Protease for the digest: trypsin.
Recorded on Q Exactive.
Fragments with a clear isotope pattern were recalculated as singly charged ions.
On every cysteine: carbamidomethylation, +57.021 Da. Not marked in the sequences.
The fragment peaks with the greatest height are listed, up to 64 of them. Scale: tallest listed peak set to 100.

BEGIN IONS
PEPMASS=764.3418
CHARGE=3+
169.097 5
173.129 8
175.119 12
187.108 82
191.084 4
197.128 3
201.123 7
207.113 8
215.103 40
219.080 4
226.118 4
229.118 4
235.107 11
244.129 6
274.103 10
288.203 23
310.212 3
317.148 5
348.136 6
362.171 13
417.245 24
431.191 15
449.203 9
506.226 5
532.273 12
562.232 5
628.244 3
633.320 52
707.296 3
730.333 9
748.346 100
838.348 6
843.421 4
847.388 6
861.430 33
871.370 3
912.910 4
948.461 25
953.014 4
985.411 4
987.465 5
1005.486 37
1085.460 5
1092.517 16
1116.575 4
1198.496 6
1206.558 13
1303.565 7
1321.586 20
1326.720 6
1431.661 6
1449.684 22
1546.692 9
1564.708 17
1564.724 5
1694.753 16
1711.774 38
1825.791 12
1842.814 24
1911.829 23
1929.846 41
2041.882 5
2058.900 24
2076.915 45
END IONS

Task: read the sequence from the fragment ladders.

The 3+ precursor ion, m/z 764.3418, has neutral mass 2290.004 Da.

y series, read from the C-terminus, starting from water plus a proton (19.018):
y1 175.119: +156.101 = R
y2 288.203: +113.084 = L/I
y3 417.245: +129.042 = E
y4 532.273: +115.028 = D
y5 633.320: +101.047 = T
y6 748.346: +115.026 = D
y7 861.430: +113.084 = L/I
y8 948.461: +87.031 = S
y9 1005.486: +57.025 = G
y10 1092.517: +87.031 = S
y11 1206.558: +114.041 = N
y12 1321.586: +115.028 = D
y13 1449.684: +128.098 = K
y14 1564.708: +115.024 = D
y15 1711.774: +147.066 = F
y16 1842.814: +131.040 = M
y17 1929.846: +87.032 = S
y18 2076.915: +147.069 = F
Intact peptide (MH+) less the final y ion: 214.10 = a gap that fits D + V (order open)

Beginning at a proton (1.007), read the b ions from the N-terminus:
b2 215.103: +214.096 = a gap that fits D + V (order open)
b3 362.171: +147.068 = F
b4 449.203: +87.032 = S
b? 1085.460: +636.257 = a stretch that the mass alone does not identify

Combined: <214.096>FSMFDKDNSGSLDTDELR. These steps give only the mass of each gap. Any L could be I.

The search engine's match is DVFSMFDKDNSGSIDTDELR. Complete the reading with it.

DV accounts for the 214.096 gap (calc. 214.095).
Whole peptide: calculated 2290.006 Da, measured 2290.004.

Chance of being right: 0.99
Marked peaks:
m/z 175.12: y1
m/z 288.20: y2
m/z 417.25: y3
m/z 532.27: y4
m/z 633.32: y5
m/z 748.35: y6
m/z 861.43: y7
m/z 948.46: y8
m/z 1005.49: y9
m/z 1092.52: y10
m/z 1206.56: y11
m/z 1321.59: y12
m/z 1449.68: y13
m/z 1564.71: y14
m/z 1711.77: y15
m/z 1842.81: y16
m/z 1929.85: y17
m/z 2076.92: y18
m/z 215.10: b2
m/z 362.17: b3
m/z 449.20: b4
m/z 1085.46: b9
m/z 730.33: y6-H2O
m/z 843.42: y7-H2O
m/z 987.47: y9-H2O
m/z 1303.57: y12-H2O
m/z 1431.66: y13-H2O
m/z 1546.69: y14-H2O
m/z 1694.75: y15-NH3
m/z 847.39: y15-H2O²⁺
m/z 1825.79: y16-NH3
m/z 912.91: y16-H2O²⁺
m/z 1911.83: y17-H2O
m/z 2058.90: y18-H2O
m/z 431.19: b4-H2O
m/z 562.23: b5-H2O
m/z 871.37: b16-H2O²⁺
m/z 187.11: a2
m/z 173.13: int SI-CO
m/z 191.08: int SM-CO
m/z 201.12: int SI
m/z 207.11: int FS-CO
m/z 219.08: int SM
m/z 229.12: int ID
m/z 235.11: int FS
m/z 244.13: int DK
m/z 506.23: int FDKD